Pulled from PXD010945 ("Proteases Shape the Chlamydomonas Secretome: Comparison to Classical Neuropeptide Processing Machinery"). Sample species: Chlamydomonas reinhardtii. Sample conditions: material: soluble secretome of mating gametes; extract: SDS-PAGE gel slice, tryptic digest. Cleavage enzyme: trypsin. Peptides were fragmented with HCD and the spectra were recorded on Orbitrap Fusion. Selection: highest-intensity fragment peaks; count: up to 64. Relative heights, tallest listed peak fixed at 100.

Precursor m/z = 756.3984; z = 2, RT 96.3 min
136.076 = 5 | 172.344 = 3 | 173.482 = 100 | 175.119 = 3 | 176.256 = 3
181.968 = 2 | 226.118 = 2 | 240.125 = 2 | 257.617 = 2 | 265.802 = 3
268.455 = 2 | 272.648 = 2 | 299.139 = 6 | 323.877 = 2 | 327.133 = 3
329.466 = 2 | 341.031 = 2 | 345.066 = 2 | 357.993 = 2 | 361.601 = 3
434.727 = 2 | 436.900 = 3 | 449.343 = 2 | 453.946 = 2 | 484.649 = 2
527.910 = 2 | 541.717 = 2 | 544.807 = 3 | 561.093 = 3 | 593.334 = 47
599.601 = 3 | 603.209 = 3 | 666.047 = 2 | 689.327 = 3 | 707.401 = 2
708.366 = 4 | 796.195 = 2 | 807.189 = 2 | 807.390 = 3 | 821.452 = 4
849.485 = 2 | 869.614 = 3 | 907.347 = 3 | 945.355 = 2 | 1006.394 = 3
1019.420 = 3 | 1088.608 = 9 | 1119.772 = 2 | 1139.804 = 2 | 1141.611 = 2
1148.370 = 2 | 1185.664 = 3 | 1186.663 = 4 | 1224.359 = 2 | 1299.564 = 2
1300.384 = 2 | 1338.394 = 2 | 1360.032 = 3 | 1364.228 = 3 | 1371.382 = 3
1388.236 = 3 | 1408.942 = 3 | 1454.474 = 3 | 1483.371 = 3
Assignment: YYPPGIILQYER (strong, 90%)
Elemental formula: C73H106N16O19
Error: +0.2 ppm
Explained intensity: 27%
Neutral mass: 1510.782 Da
Interpreted peaks: 593.33: y10(2+), 1088.61: y9, 299.14: a2, 136.08: imm(Y), 821.45: y6, 708.37: y5, 175.12: y1, 544.81: y9(2+), 327.13: b2, 1185.66: y10